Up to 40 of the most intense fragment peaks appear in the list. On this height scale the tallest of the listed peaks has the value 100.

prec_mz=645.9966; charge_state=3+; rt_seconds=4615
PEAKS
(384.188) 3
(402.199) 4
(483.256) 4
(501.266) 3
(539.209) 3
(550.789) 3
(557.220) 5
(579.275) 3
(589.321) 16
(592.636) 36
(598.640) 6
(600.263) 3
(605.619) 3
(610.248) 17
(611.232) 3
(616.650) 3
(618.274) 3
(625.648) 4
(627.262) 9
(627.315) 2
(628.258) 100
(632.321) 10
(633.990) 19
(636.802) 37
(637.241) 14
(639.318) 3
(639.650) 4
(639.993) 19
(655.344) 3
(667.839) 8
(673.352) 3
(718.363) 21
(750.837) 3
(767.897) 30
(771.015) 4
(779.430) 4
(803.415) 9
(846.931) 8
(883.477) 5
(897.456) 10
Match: AATSAVTAYEPLDSLDRR - probable, 90%
Error: -0.9 ppm
Explained intensity: 32%
Organism: Mus musculus
Residues whose order the peaks leave open: E10-R18
Peak identities: b5-H2O 384.188, b5 402.199, b6-H2O 483.256, b6 501.266, y9++ 550.789, y16+++ 598.640, y10++ 632.321, precursor-H2O+++ 639.993, b8-H2O 655.344, y11++ 667.839, b8 673.352, y12++ 718.363, y13++ 767.897, y14++ 803.415, y15++ 846.931, y16++ 897.456

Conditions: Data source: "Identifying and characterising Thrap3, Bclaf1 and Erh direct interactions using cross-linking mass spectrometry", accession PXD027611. Organism of origin: Mus musculus. Conditions of this sample: strain: mouse embryonic stem cells; material: nuclear extract; treatment: DSSO cross-linking; extract: anti-ARID1A immunoprecipitation, high-pH reversed-phase fractionated. Proteolysis was carried out with trypsin. Spectra were recorded on Orbitrap Fusion Lumos using CID fragmentation.